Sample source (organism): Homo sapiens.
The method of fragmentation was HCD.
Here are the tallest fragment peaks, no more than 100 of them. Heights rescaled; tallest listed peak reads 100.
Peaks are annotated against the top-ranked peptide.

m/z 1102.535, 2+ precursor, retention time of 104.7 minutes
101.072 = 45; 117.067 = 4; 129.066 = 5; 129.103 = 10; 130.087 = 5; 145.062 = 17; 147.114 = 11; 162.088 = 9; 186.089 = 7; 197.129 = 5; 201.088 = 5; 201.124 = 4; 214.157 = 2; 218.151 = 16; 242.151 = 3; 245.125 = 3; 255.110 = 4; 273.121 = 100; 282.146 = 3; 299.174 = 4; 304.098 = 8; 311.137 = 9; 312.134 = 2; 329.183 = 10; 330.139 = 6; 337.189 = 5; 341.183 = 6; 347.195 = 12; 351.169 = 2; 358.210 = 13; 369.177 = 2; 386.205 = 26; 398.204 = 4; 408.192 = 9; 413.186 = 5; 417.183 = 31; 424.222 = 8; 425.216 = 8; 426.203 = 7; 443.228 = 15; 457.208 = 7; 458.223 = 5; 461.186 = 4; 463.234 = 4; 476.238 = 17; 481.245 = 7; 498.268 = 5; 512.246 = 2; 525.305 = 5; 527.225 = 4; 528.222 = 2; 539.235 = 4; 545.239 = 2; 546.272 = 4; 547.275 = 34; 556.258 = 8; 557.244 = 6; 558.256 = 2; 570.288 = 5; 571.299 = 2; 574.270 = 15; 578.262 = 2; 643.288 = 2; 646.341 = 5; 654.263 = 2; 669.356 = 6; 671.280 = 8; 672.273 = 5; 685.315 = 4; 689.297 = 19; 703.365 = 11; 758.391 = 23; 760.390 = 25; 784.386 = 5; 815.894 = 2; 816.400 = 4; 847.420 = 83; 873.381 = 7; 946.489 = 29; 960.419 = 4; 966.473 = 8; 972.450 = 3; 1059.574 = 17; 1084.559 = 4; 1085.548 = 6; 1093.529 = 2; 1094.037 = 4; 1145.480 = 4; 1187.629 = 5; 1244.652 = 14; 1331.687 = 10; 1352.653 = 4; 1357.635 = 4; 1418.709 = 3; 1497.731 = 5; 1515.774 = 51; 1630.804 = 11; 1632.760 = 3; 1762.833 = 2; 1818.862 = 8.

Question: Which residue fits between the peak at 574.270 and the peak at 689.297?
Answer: The gap equals 115.027 and corresponds to aspartate (D), which has a residue mass of 115.027.

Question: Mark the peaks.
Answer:
147.114: y_1 +K
218.151: y_2 +A
347.195: y_3 +E
476.238: y_4 +E
547.275: y_5 +A
646.341: y_6 +V
703.365: y_7 +G
760.390: y_8 +G
847.420: y_9 +S
946.489: y_10 +V
1059.574: y_11 +L
1187.629: y_12 +Q
1244.652: y_13 +G
1331.687: y_14 +S
1418.709: y_15 +S
1515.774: y_16 +P
758.391: y_16++
1630.804: y_17 +D
1818.862: y_19 +GM
966.473: y_20++ +I
145.062: b_2 +SG
273.121: b_3 +Q
386.205: b_4 +I
443.228: b_5 +G
574.270: b_6 +M
689.297: b_7 +D
873.381: b_9 +PS
960.419: b_10 +S
129.103: y_1-H2O
130.087: y_1-NH3
201.124: y_2-NH3
329.183: y_3-H2O
458.223: y_4-H2O
255.110: b_3-H2O
369.177: b_4-NH3
425.216: b_5-H2O
426.203: b_5-NH3
556.258: b_6-H2O
557.244: b_6-NH3
671.280: b_7-H2O
672.273: b_7-NH3
117.067: a_2
245.125: a_3
358.210: a_4
546.272: a_6
1093.529: p-H2O++
186.089: GQ internal
201.088: AE internal
214.157: QI-CO internal
242.151: QI internal
299.174: GQI internal
304.098: GMD internal
417.183: IGMD internal
457.208: PSSGQ internal
570.288: PSSGQL internal
101.072: Imm-Q
1094.037: p-H2O++ isotope

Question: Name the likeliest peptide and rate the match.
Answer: SGQIGMDPSSGQLVSGGVAEEAK
How sure: near certain, 99%

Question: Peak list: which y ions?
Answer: y1, y2, y3, y4, y5, y6, y7, y8, y9, y10, y11, y12, y13, y14, y15, y16, y17, y19 and y20.

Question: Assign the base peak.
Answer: m/z 273.121 is assigned as b_3, that is, the first 3 residues (SGQ), charge 1+.

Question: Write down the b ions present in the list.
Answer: b2, b3, b4, b5, b6, b7, b9 and b10.